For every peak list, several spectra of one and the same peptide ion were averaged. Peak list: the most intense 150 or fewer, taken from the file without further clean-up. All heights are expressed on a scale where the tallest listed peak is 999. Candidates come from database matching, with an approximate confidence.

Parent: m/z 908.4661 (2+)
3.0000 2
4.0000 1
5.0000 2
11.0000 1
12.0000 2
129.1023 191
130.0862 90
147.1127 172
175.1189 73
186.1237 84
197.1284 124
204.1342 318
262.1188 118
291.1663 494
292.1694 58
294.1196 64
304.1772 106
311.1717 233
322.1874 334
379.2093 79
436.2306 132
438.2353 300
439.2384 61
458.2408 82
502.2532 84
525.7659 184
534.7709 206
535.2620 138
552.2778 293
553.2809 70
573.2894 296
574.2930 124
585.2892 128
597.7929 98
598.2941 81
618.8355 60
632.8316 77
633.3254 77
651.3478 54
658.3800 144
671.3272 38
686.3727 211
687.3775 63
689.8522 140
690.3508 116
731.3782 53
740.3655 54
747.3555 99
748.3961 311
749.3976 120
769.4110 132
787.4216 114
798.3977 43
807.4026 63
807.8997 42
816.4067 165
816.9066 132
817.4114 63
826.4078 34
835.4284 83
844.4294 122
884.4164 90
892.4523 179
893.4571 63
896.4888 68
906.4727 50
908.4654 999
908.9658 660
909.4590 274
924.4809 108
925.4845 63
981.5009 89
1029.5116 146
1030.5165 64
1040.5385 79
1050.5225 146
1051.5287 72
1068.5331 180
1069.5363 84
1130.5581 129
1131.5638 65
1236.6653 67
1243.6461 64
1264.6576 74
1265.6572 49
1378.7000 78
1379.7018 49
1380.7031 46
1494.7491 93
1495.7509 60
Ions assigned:
908.4654 parent²⁺
908.9658 parent²⁺ isotope
291.1663 y(3)
322.1874 b(3)
204.1342 y(2)
748.3961 y(7)
438.2353 y(4)
573.2894 b(6)
552.2778 y(5)
909.4590 parent²⁺ 2nd isotope
311.1717 int. PVN
686.3727 b(7)
534.7709 b(11)²⁺
129.1023 y(1)-H2O
525.7659 b(11)-H2O²⁺
1068.5331 b(11)
892.4523 y(9)
147.1127 y(1)
816.4067 y(16)²⁺
1050.5225 b(11)-H2O
1029.5116 y(10)
658.3800 a(7)
689.8522 b(14)²⁺
436.2306 b(5)
769.4110 b(8)-H2O
816.9066 y(16)²⁺ isotope
1130.5581 y(11)
197.1284 int. PV
574.2930 b(6) isotope
749.3976 y(7) isotope
262.1188 int. NF
690.3508 b(14)²⁺ isotope
787.4216 b(8)
924.4809 b(9)
304.1772 b(3)-H2O
1494.7491 y(15)
130.0862 y(1)-NH3
981.5009 b(10)
1069.5363 b(11) isotope
186.1237 y(2)-H2O
835.4284 y(8)
458.2408 int. PVNF
379.2093 b(4)
1040.5385 a(11)
1378.7000 b(14)
632.8316 b(13)²⁺
633.3254 b(13)²⁺ isotope
1264.6576 b(13)
1051.5287 b(11)-H2O isotope
553.2809 y(5) isotope
896.4888 a(9)
1236.6653 a(13)
1131.5638 y(11) isotope
1243.6461 y(12)
1030.5165 y(10) isotope
893.4571 y(9) isotope
687.3775 b(7) isotope
817.4114 y(16)²⁺ 2nd isotope
807.4026 y(16)-H2O²⁺
925.4845 b(9) isotope
439.2384 y(4) isotope
1495.7509 y(15) isotope
292.1694 y(3) isotope
651.3478 y(6)
731.3782 y(7)-NH3
906.4727 b(9)-H2O
1379.7018 b(14) isotope
1265.6572 b(13) isotope
1380.7031 b(14) 2nd isotope
807.8997 y(16)-H2O²⁺ isotope
826.4078 b(17)-H2O²⁺
Peptide call: LAHGGHLTHGSPVNFSGK (confidence 99%)
Theoretical neutral mass: 1814.9176 Da; From protein: Serine hydroxymethyltransferase (glyA, P0A825); Protein positions: 121-138; Residues whose order the peaks leave open: L1-A2

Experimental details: Species of origin: Escherichia coli. Fragment ions were generated by HCD.